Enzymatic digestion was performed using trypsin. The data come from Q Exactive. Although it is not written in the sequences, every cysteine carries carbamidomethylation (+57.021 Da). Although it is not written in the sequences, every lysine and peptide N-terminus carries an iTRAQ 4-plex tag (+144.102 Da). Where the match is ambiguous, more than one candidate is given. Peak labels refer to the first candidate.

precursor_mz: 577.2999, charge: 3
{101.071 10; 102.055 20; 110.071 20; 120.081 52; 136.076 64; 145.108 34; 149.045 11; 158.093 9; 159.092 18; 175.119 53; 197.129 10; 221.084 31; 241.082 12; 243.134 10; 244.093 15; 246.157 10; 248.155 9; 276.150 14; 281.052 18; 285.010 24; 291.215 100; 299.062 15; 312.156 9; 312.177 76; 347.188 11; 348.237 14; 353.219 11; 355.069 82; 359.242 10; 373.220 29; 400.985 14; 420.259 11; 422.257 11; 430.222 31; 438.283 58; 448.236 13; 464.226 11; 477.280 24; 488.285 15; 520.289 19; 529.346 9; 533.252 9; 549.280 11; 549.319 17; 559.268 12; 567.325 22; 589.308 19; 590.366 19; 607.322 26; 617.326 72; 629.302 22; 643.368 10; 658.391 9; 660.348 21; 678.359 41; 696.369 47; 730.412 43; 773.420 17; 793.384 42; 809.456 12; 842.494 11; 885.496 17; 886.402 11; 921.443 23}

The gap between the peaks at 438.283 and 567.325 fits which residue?
It works out to 129.042, which fits glutamate (E) (residue mass 129.043).

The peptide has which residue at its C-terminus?
K (lysine).

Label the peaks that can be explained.
291.215 [y1 +K], 438.283 [y2 +F], 567.325 [y3 +E], 696.369 [y4 +E], 809.456 [y5 +I], 373.220 [b2 +ID], 520.289 [b3 +F], 607.322 [b4 +S], 678.359 [b5 +A], 793.384 [b6 +D], 921.443 [b7 +Q], 549.319 [y3-H2O], 589.308 [b4-H2O], 660.348 [b5-H2O], 101.071 [imm Q], 102.055 [imm E], 120.081 [imm F], 145.108 [cleaved tag]

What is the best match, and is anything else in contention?
IDFSADQIEEFK
Assignment confidence: 99%
Close rivals: none close

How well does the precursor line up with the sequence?
Calculated m/z: 577.3011; error: -2.0 ppm.

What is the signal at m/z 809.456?
Ion y5 is the peak at m/z 809.456: the last 5 residues (IEEFK), charge 1+.

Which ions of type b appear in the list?
b2, b3, b4, b5, b6 and b7.